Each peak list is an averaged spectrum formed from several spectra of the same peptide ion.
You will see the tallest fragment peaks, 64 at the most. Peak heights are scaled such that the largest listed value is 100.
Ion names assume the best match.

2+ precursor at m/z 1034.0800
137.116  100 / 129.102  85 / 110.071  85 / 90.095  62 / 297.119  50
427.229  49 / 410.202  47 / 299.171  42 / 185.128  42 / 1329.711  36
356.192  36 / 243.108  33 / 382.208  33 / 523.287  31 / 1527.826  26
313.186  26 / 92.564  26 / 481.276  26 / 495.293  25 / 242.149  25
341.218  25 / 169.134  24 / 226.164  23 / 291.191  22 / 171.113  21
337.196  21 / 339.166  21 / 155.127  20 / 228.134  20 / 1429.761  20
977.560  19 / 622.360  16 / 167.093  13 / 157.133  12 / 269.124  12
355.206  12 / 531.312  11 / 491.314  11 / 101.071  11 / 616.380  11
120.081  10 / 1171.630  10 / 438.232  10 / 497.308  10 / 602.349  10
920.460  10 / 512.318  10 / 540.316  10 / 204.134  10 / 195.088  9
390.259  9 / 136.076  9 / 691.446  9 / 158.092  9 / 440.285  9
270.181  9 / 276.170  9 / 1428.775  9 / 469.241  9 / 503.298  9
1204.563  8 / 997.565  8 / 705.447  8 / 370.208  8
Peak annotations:
110.071	immonium H
137.116	y1-H2O
155.127	y1
157.133	a2
185.128	b2
226.164	y2
242.149	internal AGI
243.108	internal NAG
270.181	internal GIV
299.171	b3
337.196	y3-H2O
341.218	internal AGIV
355.206	y3
356.192	internal NAGI
370.208	b4
410.202	b5-NH3
427.229	b5
491.314	y4
512.318	a6
523.287	b6-NH3
540.316	b6
622.360	b7-NH3
705.447	y6
977.560	y9
1171.630	y11
1329.711	y13
1428.775	y14
Best match: LANAGIVVSAGHSNATLK[+8.0142]EAK[+8.0142] 99%
Modified residues: a heavy SILAC label on K18 and a heavy SILAC label on K21
Chemical formula: C76[13C]12H151N23[15N]4O29
Calculated monoisotopic mass: 2066.1455 Da
Taxon: Escherichia coli
Residues the ladder does not order: L1-A2, S9-A10, G11-H12, S13-A15, T16-L17

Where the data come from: Sample organism: Escherichia coli. Dissociation method: HCD.